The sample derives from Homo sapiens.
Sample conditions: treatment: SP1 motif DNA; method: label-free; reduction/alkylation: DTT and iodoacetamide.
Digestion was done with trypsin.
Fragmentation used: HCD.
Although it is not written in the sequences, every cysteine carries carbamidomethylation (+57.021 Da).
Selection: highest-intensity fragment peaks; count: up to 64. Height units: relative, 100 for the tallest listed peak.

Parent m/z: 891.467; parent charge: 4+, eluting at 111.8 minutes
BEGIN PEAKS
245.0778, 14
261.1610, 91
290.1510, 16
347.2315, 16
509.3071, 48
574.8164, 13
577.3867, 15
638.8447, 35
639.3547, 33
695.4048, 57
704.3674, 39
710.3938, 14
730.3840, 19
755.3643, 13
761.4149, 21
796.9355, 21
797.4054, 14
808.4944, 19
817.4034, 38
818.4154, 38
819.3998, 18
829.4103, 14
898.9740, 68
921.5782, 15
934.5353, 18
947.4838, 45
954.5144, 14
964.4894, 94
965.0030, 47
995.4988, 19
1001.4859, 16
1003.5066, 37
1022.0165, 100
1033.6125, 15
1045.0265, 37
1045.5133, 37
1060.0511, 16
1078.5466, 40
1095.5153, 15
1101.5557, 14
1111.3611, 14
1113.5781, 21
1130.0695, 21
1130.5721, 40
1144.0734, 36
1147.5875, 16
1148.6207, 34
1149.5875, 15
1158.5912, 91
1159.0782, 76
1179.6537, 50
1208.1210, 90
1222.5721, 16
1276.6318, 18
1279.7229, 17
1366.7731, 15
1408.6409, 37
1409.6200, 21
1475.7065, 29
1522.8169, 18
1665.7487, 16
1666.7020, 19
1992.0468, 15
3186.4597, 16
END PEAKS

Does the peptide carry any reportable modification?
Modifications to report: none.

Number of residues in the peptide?
Length: 31 residues.

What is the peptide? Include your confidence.
LKHVVLDEVDQMLDMGFADQVEEILSVAYKK [99%]

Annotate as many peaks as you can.
509.3071 is y4, 695.4048 is y6, 808.4944 is y7, 921.5782 is y8, 1179.6537 is y10, 761.4149 is y13++, 796.9355 is y14++, 898.9740 is y16++, 964.4894 is y17++, 1022.0165 is y18++, 1078.5466 is y19++, 1144.0734 is y20++, 1208.1210 is y21++, 577.3867 is b5, 934.5353 is b8, 1033.6125 is b9, 1148.6207 is b10, 574.8164 is b10++, 638.8447 is b11++, 704.3674 is b12++, 818.4154 is b14++, 245.0778 is internal-DE

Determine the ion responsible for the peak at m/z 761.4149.
m/z 761.4149 is labelled y13++, which refers to the last 13 residues (DQVEEILSVAYKK), charge 2+.

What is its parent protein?
Nucleolar RNA helicase 2 (DDX21, Q9NR30), residues 333 to 363.

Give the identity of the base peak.
m/z 1022.0165 corresponds to y18++, i.e. the last 18 residues (DMGFADQVEEILSVAYKK), charge 2+.